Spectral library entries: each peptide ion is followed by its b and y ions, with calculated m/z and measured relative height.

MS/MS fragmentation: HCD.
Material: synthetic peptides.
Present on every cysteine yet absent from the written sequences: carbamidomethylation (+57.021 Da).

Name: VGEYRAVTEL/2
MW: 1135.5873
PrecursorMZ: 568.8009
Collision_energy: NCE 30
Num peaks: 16
132.102 62 y1
157.097 38 b2
261.145 13 y2
286.140 16 b3
362.192 22 y3
438.732 15 b8++
503.254 8 b9++
605.304 16 b5
676.341 28 b6
688.399 16 y6
775.410 98 b7
851.462 38 y7
876.457 88 b8
980.505 31 y8
1005.500 100 b9
1037.526 79 y9

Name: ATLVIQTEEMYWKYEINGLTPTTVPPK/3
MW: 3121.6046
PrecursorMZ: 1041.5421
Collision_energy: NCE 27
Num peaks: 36
147.113 5 y1
171.113 2 y3++
173.092 5 b2
244.166 9 y2
286.176 11 b3
341.218 100 y3
385.245 36 b4
440.287 2 y4
498.329 9 b5
626.387 4 b6
727.435 3 b7
739.435 20 y7
829.462 6 y15++
840.483 18 y8
922.501 3 y16++
943.456 4 b15++
953.567 5 y9
985.520 4 b9
1004.033 4 y17++
1010.588 14 y10
1116.561 3 b10
1124.631 17 y11
1134.074 3 y19++
1198.596 4 y20++
1237.715 10 y12
1249.120 11 y21++
1279.624 3 b11
1291.646 2 b22++
1313.149 11 y22++
1366.758 4 y13
1369.691 11 y23++
1391.704 2 b24++
1419.225 2 y24++
1465.703 2 b12
1529.821 7 y14
1657.916 3 y15

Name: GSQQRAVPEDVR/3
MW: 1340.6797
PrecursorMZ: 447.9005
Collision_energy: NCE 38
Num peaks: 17
145.061 7 b2
175.119 32 y1
274.187 74 y2
279.143 6 b5++
308.158 23 y5++
314.662 2 b6++
389.214 24 y3
471.262 2 y8++
518.257 34 y4
535.291 4 y9++
557.279 32 b5
599.320 8 y10++
615.310 100 y5
628.316 26 b6
714.378 3 y6
727.385 8 b7
785.415 3 y7

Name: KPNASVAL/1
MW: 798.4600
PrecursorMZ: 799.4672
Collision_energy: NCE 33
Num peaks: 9
203.139 4 y2
226.155 21 b2
340.198 16 b3
411.235 34 b4
498.267 46 b5
574.320 3 y6
597.336 100 b6
668.373 63 b7
671.372 30 y7

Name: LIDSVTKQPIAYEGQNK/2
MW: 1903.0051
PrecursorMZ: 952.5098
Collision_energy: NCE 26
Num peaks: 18
261.156 10 y2
446.236 30 y4
528.303 9 b5
575.278 11 y5
629.350 16 b6
688.862 6 y12++
738.342 22 y6
757.445 18 b7
781.912 45 y14++
809.379 29 y7
839.426 24 y15++
885.504 63 b8
1019.516 100 y9
1095.641 21 b10
1147.574 45 y10
1166.678 9 b11
1275.669 18 y11
1458.784 19 b13

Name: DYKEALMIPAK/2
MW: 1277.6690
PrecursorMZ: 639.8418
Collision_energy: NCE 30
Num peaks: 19
147.113 16 y1
218.150 9 y2
279.098 3 b2
315.203 100 y3
407.193 4 b3
428.287 11 y4
500.797 38 y9++
536.235 12 b4
559.327 9 y5
582.328 27 y10++
607.272 6 b5
672.411 9 y6
720.356 6 b6
743.448 21 y7
851.397 12 b7
872.491 37 y8
964.481 13 b8
1000.586 8 y9
1132.571 2 b10

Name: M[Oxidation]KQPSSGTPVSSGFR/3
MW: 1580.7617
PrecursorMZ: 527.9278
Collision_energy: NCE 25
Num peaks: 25
175.119 1 y1
276.138 4 b2
294.644 1 b5++
338.160 1 b6++
366.671 4 b7++
375.201 100 y7++
379.209 4 y3
404.196 8 b3
417.195 22 b8++
425.725 3 y8++
465.721 4 b9++
466.241 8 y4
515.255 3 b10++
553.273 46 y5
588.281 2 b5
589.794 2 y12++
602.287 6 b12++
652.341 14 y6
675.313 3 b6
732.334 7 b7
749.394 66 y7
833.382 26 b8
850.442 1 y8
907.463 1 y9
994.495 1 y10

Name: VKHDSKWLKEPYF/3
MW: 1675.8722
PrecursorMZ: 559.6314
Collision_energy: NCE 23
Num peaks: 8
166.086 100 y1
228.171 17 b2
348.195 17 b6++
441.235 17 b7++
480.257 17 b4
599.319 17 y9++
725.362 58 y11++
756.404 67 b12++

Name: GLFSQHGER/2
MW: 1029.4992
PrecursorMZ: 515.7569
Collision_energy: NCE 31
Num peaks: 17
171.113 21 b2
175.119 20 y1
249.625 6 y4++
304.162 4 y2
313.654 3 y5++
318.181 13 b3
357.170 34 y6++
361.183 33 y3
405.213 5 b4
430.704 97 y7++
487.246 14 y8++
498.242 67 y4
626.300 29 y5
670.331 4 b6
713.333 100 y6
856.395 3 b8
860.401 71 y7

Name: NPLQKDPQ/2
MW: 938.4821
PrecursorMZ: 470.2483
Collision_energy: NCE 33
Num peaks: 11
147.076 20 y1
212.103 13 b2
244.129 100 y2
308.158 24 y5++
325.187 12 b3
359.156 21 y3
364.701 9 y6++
413.227 42 y7++
487.251 29 y4
615.310 37 y5
728.394 16 y6